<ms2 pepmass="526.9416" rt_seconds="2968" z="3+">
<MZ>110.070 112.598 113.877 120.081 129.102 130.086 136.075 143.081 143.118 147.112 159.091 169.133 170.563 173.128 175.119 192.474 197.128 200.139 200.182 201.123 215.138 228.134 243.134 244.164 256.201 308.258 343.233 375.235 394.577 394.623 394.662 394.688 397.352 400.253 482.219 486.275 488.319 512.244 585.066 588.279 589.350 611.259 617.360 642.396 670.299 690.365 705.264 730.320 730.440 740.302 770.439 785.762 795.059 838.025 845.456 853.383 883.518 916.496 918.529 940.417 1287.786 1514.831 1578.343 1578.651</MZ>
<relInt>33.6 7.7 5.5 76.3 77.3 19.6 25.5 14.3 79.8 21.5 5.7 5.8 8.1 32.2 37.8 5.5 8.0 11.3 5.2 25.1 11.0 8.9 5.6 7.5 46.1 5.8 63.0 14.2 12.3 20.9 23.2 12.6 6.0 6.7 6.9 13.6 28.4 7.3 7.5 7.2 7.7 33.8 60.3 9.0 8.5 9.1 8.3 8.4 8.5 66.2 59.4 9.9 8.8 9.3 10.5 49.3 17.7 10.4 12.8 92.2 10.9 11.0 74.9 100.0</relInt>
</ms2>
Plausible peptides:
* KGQDTMSTIELSLR, 0.90
Precursor mass error: -3.4 ppm; Measured neutral mass: 1577.803 Da
Assignments: 175.119 is y1 +R | 375.235 is y3 +SL | 488.319 is y4 +L | 617.360 is y5 +E | 730.440 is y6 +I | 918.529 is y8 +ST | 512.244 is b5-18 | 730.320 is b7-18
Likely co-fragmented peptide: ISIEEFC[+57.0215]R (2+, m/z 527.25): 201.123 is b2 | 482.219 is y3 | 611.259 is y4 | 740.302 is y5 | 853.383 is y6 | 940.417 is y7

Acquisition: Organism: Schistosoma mansoni. Protein digestion was performed with trypsin. Instrument: Q Exactive HF.